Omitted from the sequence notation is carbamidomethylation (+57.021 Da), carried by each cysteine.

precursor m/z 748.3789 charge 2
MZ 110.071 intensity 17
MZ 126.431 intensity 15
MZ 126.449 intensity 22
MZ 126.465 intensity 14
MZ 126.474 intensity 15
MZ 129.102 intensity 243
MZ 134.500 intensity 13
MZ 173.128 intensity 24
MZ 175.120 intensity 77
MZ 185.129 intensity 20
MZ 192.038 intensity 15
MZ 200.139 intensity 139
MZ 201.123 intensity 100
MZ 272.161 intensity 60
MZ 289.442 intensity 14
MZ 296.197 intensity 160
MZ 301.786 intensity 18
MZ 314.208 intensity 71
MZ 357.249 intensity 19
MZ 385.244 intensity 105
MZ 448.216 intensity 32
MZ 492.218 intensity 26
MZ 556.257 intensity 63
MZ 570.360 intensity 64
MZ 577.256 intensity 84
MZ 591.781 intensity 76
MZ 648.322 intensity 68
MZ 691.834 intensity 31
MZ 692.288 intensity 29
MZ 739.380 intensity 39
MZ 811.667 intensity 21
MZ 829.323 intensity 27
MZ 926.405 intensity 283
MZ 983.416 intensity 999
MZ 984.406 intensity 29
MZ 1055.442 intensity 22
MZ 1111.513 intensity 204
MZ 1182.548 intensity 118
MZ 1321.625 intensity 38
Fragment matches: y1 175.12; y4 448.22; y5 577.26; y6 692.29; y8 926.41; y9 983.42; y9++ 492.22; y10 1111.51; y10++ 556.26; y11 1182.55; y11++ 591.78; y12++ 648.32; y13++ 691.83; b2 201.12; b3 314.21; b4 385.24; b6 570.36; b13 1321.63; b3-H2O 296.20; a2 173.13; a4 357.25; prec-H2O++ 739.38; int. IA 185.13; int. AK 200.14; int. SIA 272.16; imm. H 110.07
Top candidate: ISIAKGPHDESGER
Probability correct: 0.99
Calculated mass: 1494.7427 Da
Error: +0.4 ppm
Matched intensity: 86%
Bond coverage: 10 of 13
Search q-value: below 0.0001
Species: Sordaria macrospora
Observed mass: 1494.743 Da
Order taken from the database: P7-H8, S11-E13

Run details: Material from Sordaria macrospora was analysed. Recorded for this sample: strain: R19027 (wild type); genotype: wild type; genome: PRJNA391581; material: mycelium; time: 7 days; medium: BMM liquid medium; method: trypsin digestion, pH 8. Peptides were produced with trypsin as the protease.